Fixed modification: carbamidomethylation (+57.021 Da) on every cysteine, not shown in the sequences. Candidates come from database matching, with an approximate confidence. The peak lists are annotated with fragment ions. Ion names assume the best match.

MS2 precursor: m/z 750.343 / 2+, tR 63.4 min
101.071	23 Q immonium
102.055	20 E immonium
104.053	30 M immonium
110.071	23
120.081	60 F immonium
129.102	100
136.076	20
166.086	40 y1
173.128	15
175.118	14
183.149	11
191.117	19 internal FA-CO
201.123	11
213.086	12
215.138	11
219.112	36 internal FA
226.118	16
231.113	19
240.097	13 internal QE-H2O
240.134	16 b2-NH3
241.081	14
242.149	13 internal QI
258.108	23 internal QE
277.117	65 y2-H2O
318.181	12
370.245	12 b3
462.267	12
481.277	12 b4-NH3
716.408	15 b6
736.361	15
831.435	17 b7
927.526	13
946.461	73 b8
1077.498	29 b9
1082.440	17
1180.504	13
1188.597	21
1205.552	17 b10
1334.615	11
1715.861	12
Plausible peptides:
  KQIQFADDMQEF, probability 0.99
Modified residues: none
Elemental formula: C66H98N16O22S
Bond coverage: 7 of 11
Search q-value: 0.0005
Neutral mass: 1498.671 Da

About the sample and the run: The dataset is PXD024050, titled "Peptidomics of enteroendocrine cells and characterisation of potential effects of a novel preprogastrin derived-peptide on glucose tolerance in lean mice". Organism: Mus musculus. The spectra come from peptides that were not subjected to protease digestion. MS/MS acquired on Q Exactive.